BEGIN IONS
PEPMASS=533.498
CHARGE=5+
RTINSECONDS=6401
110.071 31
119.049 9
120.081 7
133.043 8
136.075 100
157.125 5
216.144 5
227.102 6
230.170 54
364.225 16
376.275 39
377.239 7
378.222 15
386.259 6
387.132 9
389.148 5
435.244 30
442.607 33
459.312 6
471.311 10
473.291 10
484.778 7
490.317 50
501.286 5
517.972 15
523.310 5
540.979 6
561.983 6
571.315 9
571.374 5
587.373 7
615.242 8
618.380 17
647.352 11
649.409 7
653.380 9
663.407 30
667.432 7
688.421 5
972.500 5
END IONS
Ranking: {"(tmt)-LQFHNVK(tmt)PEC(cam)LDAYNK(tmt)": "99%"}
Modified residues: a TMT 6/10/11-plex tag on the N-terminus, a TMT 6/10/11-plex tag on K7, carbamidomethylation on C10 and a TMT 6/10/11-plex tag on K16 | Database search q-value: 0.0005 | From protein: Protein NipSnap homolog 2 (Nipsnap2, O55126) | Residues: 71-86 | Order not fixed by the main ion series: L1-Q2, P8-E9, L11-D12
Interpreted peaks: [(136.08, "Imm-Y"), (230.17, "cleaved tag"), (490.32, "y2"), (376.28, "y1"), (442.61, "b7^3"), (110.07, "Imm-H"), (663.41, "b7^2"), (435.24, "b5^2"), (618.38, "b3"), (378.22, "b4^2"), (517.97, "b9^3"), (647.35, "b12^3"), (473.29, "y2-17"), (471.31, "b2"), (571.32, "b10^3"), (387.13, "internal-PEC(cam)"), (653.38, "y3"), (615.24, "internal-PEC(cam)LD"), (133.04, "Imm-C(cam)"), (484.78, "b6^2"), (120.08, "Imm-F"), (227.10, "internal-PE"), (571.37, "internal-NVK(tmt)"), (389.15, "internal-C(cam)LD")]

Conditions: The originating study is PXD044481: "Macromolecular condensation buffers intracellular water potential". Organism: Mus musculus. Primary mouse lung fibroblasts were adapted for two weeks to different temperatures and medium osmolarities to study proteome and phosphoproteome adaptation to changes in water potential. Ten samples (five conditions in duplicate) were TMT-labelled, pooled and fractionated. Sample details: material: primary lung fibroblasts; tmt channels: control, hypoosmotic, hyperosmotic, low temperature, high temperature (duplicates) mixed in one run. The digesting enzyme was trypsin. For these measurements the instrument was Q Exactive and fragmentation was done by HCD.